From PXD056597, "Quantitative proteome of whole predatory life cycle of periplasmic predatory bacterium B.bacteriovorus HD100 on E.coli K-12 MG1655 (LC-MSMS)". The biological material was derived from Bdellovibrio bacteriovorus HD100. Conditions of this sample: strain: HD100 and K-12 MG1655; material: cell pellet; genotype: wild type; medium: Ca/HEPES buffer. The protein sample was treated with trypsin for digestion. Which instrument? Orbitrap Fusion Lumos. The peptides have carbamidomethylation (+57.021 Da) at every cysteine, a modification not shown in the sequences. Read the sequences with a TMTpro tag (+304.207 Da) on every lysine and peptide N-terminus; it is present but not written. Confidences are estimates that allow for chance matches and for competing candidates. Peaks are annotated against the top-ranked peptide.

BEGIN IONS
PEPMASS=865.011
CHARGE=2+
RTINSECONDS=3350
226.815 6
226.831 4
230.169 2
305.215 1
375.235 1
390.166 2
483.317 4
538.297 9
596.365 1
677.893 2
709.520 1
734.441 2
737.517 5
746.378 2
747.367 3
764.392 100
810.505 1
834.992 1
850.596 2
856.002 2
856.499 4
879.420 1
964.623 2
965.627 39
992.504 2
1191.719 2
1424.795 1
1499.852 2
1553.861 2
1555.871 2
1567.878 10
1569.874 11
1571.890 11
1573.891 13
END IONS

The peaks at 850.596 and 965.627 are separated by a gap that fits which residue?
Gap: 115.031 | Match: aspartate (D) | Residue mass: 115.027

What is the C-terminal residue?
Arginine, R.

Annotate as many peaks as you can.
305.215  tag ion
375.235  y3+
390.166  internal PEY
538.297  y4+
596.365  b5++
677.893  b6++
709.520  a1+
734.441  b7++
737.517  b1+
746.378  y6-H2O+
747.367  y6-NH3+
764.392  y6+
850.596  b2+
856.002  precursor-H2O++
856.499  precursor-NH3++
879.420  y7+
965.627  b3+
992.504  y8+
1191.719  b5+

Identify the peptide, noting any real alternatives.
KIDPEYLSR
Match confidence: near certain, 99%

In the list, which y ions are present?
y3, y4, y6, y7 and y8.

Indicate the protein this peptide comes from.
DNA-directed RNA polymerase subunit beta' (rpoC, Q6MJ10), residues 191 to 199.